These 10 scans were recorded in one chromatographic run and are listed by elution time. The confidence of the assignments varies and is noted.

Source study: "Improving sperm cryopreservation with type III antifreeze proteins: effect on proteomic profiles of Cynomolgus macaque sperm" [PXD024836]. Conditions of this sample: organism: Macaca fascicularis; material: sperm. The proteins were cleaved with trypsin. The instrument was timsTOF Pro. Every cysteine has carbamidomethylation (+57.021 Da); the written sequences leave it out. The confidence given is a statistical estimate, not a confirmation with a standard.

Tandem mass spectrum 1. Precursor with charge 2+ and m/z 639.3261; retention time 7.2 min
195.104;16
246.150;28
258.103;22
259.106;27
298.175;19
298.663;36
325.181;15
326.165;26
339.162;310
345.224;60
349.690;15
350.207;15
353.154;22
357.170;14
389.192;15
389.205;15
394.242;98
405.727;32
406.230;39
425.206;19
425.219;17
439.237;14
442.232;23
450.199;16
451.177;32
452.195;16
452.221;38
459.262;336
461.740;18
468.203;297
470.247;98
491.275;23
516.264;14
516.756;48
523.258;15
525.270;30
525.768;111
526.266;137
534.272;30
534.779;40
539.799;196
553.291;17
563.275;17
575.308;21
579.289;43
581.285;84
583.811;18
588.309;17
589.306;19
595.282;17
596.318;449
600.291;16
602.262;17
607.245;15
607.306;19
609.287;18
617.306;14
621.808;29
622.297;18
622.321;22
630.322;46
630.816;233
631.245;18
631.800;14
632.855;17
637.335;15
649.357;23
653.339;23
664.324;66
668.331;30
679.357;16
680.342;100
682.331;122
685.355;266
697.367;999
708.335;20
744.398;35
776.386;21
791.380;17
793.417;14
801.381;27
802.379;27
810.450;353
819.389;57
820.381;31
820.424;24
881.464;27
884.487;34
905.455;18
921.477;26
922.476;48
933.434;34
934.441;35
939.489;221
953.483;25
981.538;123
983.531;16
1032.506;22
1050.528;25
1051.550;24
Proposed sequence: (pyro)-EVQEITHNVAR (prob. 0.90)
Molecular formula: C54H88N18O18
Monoisotopic mass: 1276.6524 Da
Precursor mass error: -11.5 ppm
Intensity explained: 73%
Residues whose order the peaks leave open: A10-R11
What each peak is: y2 = 246.150, y3 = 345.224, y4 = 459.262, y5 = 596.318, y5^2 = 298.663, y6 = 697.367, y7 = 810.450, y7^2 = 405.727, y8 = 939.489, y8^2 = 470.247, y9^2 = 534.272, y10^2 = 583.811, b3 = 339.162, b4 = 468.203, b5 = 581.285, b6 = 682.331, b7 = 819.389, b8 = 933.434, b9 = 1032.506, b9^2 = 516.756, y4-NH3 = 442.232, y5-NH3 = 579.289, y6-H2O = 679.357, y6-NH3 = 680.342, y7-NH3 = 793.417, y8-H2O = 921.477, y8-NH3^2 = 461.740, y9-NH3 = 1050.528, y9-H2O^2 = 525.270, y9-NH3^2 = 525.768, b4-NH3 = 451.177, b5-H2O = 563.275, b6-H2O = 664.324, b7-H2O = 801.381, a5 = 553.291, prec-H2O^2 = 630.322, prec-NH3^2 = 630.816, internal QE = 258.103, internal THN = 353.154, internal VQE = 357.170, internal THNV = 452.221, y9-NH3^2+i = 526.266, b7-H2O+i = 802.379, b8+i = 934.441

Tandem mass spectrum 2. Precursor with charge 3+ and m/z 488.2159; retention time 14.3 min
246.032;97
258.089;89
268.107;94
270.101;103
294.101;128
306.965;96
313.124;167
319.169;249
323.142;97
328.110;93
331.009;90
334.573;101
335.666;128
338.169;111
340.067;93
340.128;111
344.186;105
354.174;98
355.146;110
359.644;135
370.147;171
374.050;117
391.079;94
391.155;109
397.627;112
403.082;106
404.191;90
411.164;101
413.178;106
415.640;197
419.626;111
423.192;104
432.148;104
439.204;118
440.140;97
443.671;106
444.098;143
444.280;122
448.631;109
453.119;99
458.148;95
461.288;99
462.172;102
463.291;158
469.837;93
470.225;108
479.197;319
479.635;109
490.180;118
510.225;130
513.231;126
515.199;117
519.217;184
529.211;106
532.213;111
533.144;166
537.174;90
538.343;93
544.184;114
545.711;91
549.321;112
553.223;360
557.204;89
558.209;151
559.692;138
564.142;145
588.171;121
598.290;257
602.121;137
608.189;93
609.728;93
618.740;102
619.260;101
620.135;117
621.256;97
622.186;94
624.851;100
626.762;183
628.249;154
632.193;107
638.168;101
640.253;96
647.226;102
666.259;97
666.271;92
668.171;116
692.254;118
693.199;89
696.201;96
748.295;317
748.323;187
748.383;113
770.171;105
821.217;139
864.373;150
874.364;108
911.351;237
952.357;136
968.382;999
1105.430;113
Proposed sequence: LPFHGYES(-h2o)ACSGR (prob. 0.70); or LPFHGYE(-h2o)SACSGR (prob. 0.15)
Localization is not certain.
What each peak is, taking the likeliest candidate: y3 = 319.169, y4 = 479.197, y6 = 619.260, y7 = 748.295, y8 = 911.351, y9 = 968.382, y10 = 1105.430, y10^2 = 553.223, y11^2 = 626.762, y4-NH3 = 462.172, y12-H2O^2 = 666.271, internal PFHG = 439.204

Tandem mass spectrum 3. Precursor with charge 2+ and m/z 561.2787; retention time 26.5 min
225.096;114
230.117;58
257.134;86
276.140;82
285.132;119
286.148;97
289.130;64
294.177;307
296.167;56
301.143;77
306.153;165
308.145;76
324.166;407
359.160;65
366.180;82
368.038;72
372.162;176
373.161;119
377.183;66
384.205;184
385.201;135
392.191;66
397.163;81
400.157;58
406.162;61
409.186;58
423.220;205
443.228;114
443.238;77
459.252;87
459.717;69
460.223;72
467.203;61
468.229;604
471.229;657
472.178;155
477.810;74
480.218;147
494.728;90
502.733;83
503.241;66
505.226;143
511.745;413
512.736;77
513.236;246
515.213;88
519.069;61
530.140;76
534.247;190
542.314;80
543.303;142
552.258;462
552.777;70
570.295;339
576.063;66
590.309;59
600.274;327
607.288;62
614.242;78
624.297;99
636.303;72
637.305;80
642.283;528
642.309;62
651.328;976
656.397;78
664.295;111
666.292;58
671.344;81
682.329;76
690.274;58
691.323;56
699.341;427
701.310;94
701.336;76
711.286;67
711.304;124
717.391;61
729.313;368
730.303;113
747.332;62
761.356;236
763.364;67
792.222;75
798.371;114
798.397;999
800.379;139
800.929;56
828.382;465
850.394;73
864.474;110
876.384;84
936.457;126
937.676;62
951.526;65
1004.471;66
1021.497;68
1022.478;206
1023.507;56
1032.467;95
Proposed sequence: VSHFVEEFK (prob. 0.99)
Molecular formula: C53H76N12O15
Monoisotopic mass: 1120.5553 Da
Precursor mass error: -11.1 ppm
Intensity explained: 53%
Residues whose order the peaks leave open: F8-K9
What each peak is: y2 = 294.177, y3 = 423.220, y4 = 552.258, y5 = 651.328, y6 = 798.397, y7^2 = 468.229, y8 = 1022.478, y8^2 = 511.745, b3 = 324.166, b4 = 471.229, b5 = 570.295, b6 = 699.341, b7 = 828.382, y4-H2O = 534.247, y7-NH3^2 = 459.717, y8-H2O = 1004.471, y8-H2O^2 = 502.733, y8-NH3^2 = 503.241, b3-H2O = 306.153, a3 = 296.167, a4 = 443.238, a6 = 671.344, a7 = 800.379, prec-NH3^2 = 552.777, internal SH = 225.096, internal HF = 285.132, internal SHF = 372.162, internal FVEE = 505.226, y7-NH3^2+i = 460.223

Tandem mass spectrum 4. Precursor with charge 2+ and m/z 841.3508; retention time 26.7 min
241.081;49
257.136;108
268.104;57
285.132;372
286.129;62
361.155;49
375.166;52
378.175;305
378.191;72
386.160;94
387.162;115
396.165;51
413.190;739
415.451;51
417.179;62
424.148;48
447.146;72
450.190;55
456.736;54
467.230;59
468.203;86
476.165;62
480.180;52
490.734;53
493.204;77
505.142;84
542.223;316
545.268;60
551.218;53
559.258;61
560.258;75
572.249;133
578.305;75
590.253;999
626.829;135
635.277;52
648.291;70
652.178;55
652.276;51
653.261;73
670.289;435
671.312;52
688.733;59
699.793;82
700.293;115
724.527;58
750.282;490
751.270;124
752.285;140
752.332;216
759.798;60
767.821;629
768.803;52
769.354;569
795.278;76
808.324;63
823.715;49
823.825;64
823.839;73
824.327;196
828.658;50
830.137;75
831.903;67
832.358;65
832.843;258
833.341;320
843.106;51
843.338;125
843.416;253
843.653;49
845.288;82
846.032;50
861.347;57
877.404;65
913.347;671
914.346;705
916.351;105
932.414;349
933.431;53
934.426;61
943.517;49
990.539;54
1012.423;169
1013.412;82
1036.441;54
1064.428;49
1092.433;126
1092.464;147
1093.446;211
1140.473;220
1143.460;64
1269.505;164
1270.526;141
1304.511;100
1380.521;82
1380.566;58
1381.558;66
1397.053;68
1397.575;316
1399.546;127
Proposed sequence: FHQEQVYCPDCAK (prob. 0.99)
Molecular formula: C72H104N20O23S2
Monoisotopic mass: 1680.7025 Da
Precursor mass error: -9.2 ppm
Intensity explained: 64%
Residues whose order the peaks leave open: C11-K13
What each peak is: y3 = 378.175, y4 = 493.204, y5 = 590.253, y6 = 750.282, y7 = 913.347, y8 = 1012.423, y9 = 1140.473, y10 = 1269.505, y11 = 1397.575, y12^2 = 767.821, b2 = 285.132, b3 = 413.190, b4 = 542.223, b5 = 670.289, b6 = 769.354, b7 = 932.414, b8 = 1092.464, b10 = 1304.511, y3-NH3 = 361.155, y5-H2O = 572.249, y11-NH3 = 1380.566, b3-NH3 = 396.165, b5-H2O = 652.276, b5-NH3 = 653.261, b6-NH3 = 752.332, b12-NH3^2 = 759.798, a2 = 257.136, prec-H2O^2 = 832.358, prec-NH3^2 = 832.843, prec-NH3^2+i = 833.341, y7+i = 914.346, y11-NH3+i = 1381.558

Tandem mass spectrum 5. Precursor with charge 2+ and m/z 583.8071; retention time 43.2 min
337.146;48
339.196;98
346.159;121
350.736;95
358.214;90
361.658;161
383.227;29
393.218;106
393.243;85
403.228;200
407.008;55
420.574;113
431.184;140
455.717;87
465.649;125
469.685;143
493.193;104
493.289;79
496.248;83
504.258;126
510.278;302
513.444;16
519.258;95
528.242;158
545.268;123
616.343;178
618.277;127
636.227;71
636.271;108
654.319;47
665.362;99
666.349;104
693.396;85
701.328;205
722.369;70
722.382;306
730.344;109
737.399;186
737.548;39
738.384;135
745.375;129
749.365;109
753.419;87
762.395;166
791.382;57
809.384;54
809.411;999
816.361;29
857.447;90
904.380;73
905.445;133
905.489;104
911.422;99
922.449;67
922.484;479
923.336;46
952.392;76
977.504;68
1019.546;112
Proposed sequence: FPLSGYVEVR (prob. 0.99)
Molecular formula: C55H83N13O15
Monoisotopic mass: 1165.6132 Da
Precursor mass error: -11.6 ppm
Intensity explained: 34%
Residues whose order the peaks leave open: Y6-V7, E8-R10
What each peak is: y3 = 403.228, y5 = 665.362, y6 = 722.382, y7 = 809.411, y8 = 922.484, y9 = 1019.546, y9^2 = 510.278, b3 = 358.214

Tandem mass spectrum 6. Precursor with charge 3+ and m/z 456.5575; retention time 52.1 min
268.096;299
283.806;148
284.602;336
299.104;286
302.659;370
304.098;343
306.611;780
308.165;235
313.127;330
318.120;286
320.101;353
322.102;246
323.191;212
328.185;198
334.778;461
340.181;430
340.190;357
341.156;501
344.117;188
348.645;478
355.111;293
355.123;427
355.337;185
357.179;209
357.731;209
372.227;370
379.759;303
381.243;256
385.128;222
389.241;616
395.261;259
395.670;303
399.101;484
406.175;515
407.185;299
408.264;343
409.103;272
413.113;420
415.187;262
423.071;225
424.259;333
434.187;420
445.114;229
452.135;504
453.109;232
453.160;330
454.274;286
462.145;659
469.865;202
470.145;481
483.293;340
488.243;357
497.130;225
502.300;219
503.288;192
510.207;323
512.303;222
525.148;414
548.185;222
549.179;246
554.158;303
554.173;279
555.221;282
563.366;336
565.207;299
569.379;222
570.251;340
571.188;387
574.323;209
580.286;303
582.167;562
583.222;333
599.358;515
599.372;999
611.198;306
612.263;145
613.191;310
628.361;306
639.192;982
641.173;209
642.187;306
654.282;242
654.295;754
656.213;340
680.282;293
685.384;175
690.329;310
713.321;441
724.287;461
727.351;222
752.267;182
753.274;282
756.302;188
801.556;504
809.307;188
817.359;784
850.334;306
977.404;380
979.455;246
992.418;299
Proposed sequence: unidentified

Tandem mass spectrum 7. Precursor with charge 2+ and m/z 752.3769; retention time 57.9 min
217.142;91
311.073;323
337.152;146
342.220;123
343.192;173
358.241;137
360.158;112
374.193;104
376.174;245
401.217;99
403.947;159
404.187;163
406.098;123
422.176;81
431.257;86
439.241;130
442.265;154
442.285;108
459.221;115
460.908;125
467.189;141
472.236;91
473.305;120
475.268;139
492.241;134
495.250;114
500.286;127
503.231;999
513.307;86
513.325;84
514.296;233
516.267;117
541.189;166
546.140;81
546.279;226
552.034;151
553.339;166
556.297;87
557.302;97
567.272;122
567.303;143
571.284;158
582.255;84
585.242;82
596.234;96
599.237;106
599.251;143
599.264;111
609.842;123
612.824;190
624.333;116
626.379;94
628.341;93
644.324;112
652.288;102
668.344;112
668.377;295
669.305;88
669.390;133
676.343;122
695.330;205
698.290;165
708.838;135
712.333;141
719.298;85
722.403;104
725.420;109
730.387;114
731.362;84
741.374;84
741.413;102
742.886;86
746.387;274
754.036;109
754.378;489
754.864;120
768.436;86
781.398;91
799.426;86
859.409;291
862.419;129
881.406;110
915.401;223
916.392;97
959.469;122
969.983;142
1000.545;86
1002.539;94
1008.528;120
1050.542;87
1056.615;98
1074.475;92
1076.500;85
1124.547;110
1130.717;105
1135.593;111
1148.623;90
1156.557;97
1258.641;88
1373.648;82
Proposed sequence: LGFLDVENIPCAR (prob. 0.55)
What each peak is: y4 = 503.231, y7 = 859.409, b4 = 431.257, y12-NH3 = 1373.648

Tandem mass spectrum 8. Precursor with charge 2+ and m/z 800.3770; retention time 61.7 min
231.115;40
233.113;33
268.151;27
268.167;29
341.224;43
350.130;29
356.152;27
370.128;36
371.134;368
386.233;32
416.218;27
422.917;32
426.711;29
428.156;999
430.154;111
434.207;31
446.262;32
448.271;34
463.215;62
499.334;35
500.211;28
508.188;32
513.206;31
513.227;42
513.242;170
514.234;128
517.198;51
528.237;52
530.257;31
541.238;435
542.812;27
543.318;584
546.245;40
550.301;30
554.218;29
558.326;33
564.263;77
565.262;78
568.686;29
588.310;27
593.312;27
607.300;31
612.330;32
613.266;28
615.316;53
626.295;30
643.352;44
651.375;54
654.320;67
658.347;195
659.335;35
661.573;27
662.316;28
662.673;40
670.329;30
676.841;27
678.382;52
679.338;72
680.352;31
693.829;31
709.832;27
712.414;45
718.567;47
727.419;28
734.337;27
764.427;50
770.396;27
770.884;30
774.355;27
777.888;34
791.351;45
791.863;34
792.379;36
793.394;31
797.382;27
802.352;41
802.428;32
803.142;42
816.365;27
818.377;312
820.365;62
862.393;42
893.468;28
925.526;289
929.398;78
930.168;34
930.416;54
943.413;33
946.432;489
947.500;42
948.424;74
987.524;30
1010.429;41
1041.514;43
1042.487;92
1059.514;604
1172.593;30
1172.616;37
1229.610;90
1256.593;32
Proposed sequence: CVQ(-nh3)GILQCDPGTIR (prob. 0.70)
What each peak is: y4 = 446.262, y5 = 543.318, y6 = 658.347, y7 = 818.377, y8 = 946.432, y9 = 1059.514, y9^2 = 530.257, y10 = 1172.616, y11 = 1229.610, y11^2 = 615.316, b3 = 371.134, b4 = 428.156, b5 = 541.238, b6 = 654.320, y8-NH3 = 929.398, y9-H2O = 1041.514, y9-NH3 = 1042.487, y12-NH3^2 = 662.316, a5 = 513.242, prec-NH3^2 = 791.863, internal LQCD = 517.198

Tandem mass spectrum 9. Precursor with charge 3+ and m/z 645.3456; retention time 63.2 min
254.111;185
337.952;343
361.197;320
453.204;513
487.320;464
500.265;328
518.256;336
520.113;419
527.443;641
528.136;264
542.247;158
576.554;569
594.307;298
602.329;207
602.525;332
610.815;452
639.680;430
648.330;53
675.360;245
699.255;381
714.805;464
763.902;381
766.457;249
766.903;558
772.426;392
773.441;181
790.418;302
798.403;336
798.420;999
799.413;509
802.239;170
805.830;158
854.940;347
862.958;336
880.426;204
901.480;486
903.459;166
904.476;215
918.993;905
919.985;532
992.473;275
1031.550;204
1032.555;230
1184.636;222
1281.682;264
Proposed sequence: PLQSNLLHQMGLQLWR (prob. 0.70)
What each peak is: y2 = 361.197, y4 = 602.329, y10 = 1281.682, y13^2 = 798.420, y15^2 = 918.993, b9 = 1031.550, prec-NH3^3 = 639.680, b9+i = 1032.555

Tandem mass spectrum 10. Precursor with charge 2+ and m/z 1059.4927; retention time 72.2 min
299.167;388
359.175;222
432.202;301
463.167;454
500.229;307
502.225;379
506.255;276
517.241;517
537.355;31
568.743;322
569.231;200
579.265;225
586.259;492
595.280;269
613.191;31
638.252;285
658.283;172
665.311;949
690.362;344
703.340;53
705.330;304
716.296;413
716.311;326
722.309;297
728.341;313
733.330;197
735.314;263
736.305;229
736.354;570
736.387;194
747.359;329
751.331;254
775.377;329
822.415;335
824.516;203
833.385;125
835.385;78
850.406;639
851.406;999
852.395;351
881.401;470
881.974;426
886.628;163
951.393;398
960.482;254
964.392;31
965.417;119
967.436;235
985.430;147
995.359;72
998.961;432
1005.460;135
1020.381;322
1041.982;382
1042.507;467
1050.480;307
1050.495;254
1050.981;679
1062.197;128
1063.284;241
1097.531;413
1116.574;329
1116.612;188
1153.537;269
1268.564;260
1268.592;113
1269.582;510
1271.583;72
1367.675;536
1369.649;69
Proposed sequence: MNLASSFVN(deam)GFVNAAFGQDK (prob. 0.50)
What each peak is: y6 = 665.311, y7 = 736.354, y11 = 1153.537, y13 = 1367.675, b3 = 359.175, b5 = 517.241, b7 = 751.331, b8 = 850.406, b9 = 965.417, b12 = 1268.592, b6-H2O = 586.259, b7-H2O = 733.330, b8-NH3 = 833.385, a8 = 822.415, prec-H2O^2 = 1050.495, prec-NH3^2 = 1050.981, internal NLA = 299.167